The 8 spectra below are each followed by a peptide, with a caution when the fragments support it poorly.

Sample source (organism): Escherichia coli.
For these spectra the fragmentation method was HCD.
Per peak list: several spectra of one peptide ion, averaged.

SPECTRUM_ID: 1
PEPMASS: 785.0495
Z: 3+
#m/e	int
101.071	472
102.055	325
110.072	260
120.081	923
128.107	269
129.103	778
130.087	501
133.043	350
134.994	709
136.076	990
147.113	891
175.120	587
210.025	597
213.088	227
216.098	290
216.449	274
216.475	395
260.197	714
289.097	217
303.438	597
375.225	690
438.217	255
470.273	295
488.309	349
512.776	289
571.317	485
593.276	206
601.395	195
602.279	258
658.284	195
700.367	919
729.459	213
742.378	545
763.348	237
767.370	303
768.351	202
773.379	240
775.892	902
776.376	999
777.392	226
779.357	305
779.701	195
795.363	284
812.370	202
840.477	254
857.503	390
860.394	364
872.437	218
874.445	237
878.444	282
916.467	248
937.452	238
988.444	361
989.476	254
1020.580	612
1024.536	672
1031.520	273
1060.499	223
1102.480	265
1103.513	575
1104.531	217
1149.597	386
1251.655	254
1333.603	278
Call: IRAETEC[+57.0215]QN[+0.9840]TEYQQLLDIK (very high, 99%)
Modifications: carbamidomethylation on C7 and deamidation on N9; Calculated monoisotopic mass: 2352.1267 Da; Residues whose order the peaks leave open: I1-E4
Fragment matches:
imm(Q)	101.071
imm(E)	102.055
y1-H2O	129.103
y1-NH3	130.087
imm(C(cam))	133.043
imm(Y)	136.076
y1	147.113
y2	260.197
y3	375.225
b4	470.273
y4	488.309
b5	571.317
y5	601.395
b11-H2O++	658.284
b6	700.367
y6	729.459
precursor-NH3+++	779.357
precursor-NH3+++ isotope	779.701
y7-NH3	840.477
y7	857.503
b7	860.394
b8	988.444
y8	1020.580
b9	1103.513
b9 isotope	1104.531
y9	1149.597
b11	1333.603

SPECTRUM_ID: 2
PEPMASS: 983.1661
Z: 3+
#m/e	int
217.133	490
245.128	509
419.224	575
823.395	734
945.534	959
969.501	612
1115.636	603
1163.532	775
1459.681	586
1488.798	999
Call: KFFGDDLPDQPAQPFEGLGSGVIINASK (low, 60%)
Fragment matches:
internal-PF-CO	217.133
internal-PF	245.128
y4	419.224
b7	823.395
y10	945.534
y12	1115.636
b10	1163.532
b13	1459.681
y15	1488.798

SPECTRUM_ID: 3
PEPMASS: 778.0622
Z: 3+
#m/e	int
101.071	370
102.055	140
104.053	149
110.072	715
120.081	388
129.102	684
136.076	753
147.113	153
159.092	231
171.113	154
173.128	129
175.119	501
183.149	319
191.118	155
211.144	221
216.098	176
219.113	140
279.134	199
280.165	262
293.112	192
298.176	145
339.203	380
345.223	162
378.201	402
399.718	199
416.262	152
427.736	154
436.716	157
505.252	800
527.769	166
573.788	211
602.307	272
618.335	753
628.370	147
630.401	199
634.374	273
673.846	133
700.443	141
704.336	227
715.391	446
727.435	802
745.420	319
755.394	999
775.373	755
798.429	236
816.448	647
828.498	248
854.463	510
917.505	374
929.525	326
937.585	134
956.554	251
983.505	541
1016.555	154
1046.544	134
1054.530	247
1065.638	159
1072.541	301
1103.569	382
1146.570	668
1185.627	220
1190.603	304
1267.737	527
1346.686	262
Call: KAN[+0.9840]QFDAPISIYEVHLGSWR (high, 90%)
Modifications: deamidation on N3; Calculated monoisotopic mass: 2331.1648 Da; Species: Escherichia coli; Residues whose order the peaks leave open: K1-I9, S10-I11, G17-W19
Fragment matches:
imm(Q)	101.071
imm(E)	102.055
imm(H)	110.072
imm(F)	120.081
imm(Y)	136.076
imm(W)	159.092
y1	175.119
internal-PIS-H2O	280.165
internal-PIS	298.176
y6++	378.201
y7++	427.736
y4	505.252
y9++	573.788
y5	618.335
y11++	673.846
y6	755.394
y7	854.463
y8	983.505
y9	1146.570
y11	1346.686

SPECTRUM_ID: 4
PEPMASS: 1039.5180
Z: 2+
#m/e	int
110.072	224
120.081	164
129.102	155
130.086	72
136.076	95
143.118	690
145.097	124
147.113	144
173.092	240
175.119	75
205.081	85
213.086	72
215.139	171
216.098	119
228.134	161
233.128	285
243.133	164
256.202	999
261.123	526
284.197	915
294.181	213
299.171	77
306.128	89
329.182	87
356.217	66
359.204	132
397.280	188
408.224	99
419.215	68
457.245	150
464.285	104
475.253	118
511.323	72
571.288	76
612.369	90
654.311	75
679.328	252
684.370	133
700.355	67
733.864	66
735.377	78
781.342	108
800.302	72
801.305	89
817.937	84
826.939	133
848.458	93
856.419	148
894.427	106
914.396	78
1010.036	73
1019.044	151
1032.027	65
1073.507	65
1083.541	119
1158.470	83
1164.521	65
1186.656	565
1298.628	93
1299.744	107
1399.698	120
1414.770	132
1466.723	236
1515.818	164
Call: IELSSAQQTDVNLPYITAD (high, 90%)
Modifications: none; Calculated monoisotopic mass: 2077.0215 Da; Species: Escherichia coli; Residues whose order the peaks leave open: I1-E2, S4-D10, V11-L13, P14-Y15, A18-D19
Fragment matches:
imm(Y)	136.076
y2	205.081
a2	215.139
b2	243.133
y3	306.128
b3	356.217
y4	419.215
y6	679.328
b10	1073.507
b13	1399.698

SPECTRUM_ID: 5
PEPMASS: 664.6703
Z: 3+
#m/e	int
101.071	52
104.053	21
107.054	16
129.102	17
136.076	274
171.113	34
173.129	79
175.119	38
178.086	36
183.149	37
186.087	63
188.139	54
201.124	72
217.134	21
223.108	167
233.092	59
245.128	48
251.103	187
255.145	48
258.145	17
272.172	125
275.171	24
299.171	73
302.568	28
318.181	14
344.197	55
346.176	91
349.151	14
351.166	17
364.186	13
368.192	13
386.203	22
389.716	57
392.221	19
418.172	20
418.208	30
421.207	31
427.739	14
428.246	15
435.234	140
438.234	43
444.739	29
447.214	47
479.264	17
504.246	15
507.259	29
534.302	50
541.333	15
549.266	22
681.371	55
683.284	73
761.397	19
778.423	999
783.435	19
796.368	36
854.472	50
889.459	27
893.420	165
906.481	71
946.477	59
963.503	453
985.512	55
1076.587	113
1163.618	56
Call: KDLALN[+0.9840]QAMIPLGSC[+57.0215]TMK (high, 90%)
Modifications: deamidation on N6 and carbamidomethylation on C15; Calculated monoisotopic mass: 1990.9890 Da; Species: Escherichia coli; Residues whose order the peaks leave open: K1-A4, N6-I10, G13-K18
Fragment matches:
imm(Q)	101.071
imm(M)	104.053
y1-H2O	129.102
b4	428.246
y8++	447.214
b5	541.333
y6	683.284
y7	796.368
y8	893.420

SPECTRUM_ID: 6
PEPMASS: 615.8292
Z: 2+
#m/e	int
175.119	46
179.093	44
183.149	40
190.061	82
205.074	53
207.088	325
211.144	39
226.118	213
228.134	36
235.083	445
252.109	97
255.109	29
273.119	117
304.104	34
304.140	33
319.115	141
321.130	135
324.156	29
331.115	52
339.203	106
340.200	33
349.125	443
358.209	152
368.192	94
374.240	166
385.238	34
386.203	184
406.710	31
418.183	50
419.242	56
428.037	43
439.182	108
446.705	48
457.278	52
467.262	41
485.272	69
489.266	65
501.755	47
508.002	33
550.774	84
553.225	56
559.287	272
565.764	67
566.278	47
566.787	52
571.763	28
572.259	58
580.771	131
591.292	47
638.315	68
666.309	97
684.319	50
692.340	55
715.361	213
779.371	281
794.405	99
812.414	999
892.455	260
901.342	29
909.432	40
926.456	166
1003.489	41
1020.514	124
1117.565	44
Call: IPQISTGDMLR (very high, 99%)
Modifications: none; Calculated monoisotopic mass: 1229.6438 Da; Species: Escherichia coli; Residues whose order the peaks leave open: G7-D8, M9-L10
Fragment matches:
y1	175.119
a2	183.149
b2	211.144
b3	339.203
b3 isotope	340.200
y3	419.242
y9-H2O++	501.755
y10-NH3++	550.774
y10++	559.287
y5	591.292
y6	692.340
y7	779.371
b8-H2O	794.405
b8	812.414
y8	892.455
y9-NH3	1003.489
y9	1020.514
y10	1117.565

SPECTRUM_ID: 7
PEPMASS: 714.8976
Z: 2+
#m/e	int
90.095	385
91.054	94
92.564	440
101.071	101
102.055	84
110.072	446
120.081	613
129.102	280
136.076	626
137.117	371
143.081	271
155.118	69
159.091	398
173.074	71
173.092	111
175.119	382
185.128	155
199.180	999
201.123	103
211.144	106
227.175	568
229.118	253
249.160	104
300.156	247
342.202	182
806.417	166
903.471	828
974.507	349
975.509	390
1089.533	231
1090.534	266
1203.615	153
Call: ILLDAPCSATGVIR (high, 90%)
Modifications: none; Calculated monoisotopic mass: 1427.7806 Da; Species: Escherichia coli; Residues whose order the peaks leave open: C7-I13
Fragment matches:
y1	175.119
a2	199.180
b2	227.175
internal-LDA	300.156
internal-LLD	342.202
y8	806.417
y9	903.471
y10	974.507
y10 isotope	975.509
y11	1089.533
y11 isotope	1090.534

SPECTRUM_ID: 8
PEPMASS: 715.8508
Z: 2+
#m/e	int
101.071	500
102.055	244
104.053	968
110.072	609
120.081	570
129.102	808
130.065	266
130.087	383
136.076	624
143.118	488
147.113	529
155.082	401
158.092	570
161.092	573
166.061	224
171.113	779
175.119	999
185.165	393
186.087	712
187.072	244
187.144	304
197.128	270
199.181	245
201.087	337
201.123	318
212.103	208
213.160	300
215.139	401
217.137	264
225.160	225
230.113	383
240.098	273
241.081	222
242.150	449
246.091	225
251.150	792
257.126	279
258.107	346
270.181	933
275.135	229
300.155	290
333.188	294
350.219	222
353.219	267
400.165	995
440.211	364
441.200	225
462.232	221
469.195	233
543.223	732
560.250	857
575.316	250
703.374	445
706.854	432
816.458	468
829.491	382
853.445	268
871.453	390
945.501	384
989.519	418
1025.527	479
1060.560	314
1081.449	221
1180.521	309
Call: IGVLTSGGDAPGMNAA (high, 90%)
Modifications: none; Calculated monoisotopic mass: 1429.6871 Da; Species: Escherichia coli; Residues whose order the peaks leave open: I1-G2, L4-A10, P11-G12
Fragment matches:
imm(M)	104.053
a2	143.118
y2	161.092
b2	171.113
y3-H2O	257.126
y3-NH3	258.107
b3	270.181
y3	275.135
internal-PGMN	400.165
y6-NH3	543.223
y6	560.250
b10-H2O	853.445
b10	871.453
b12	1025.527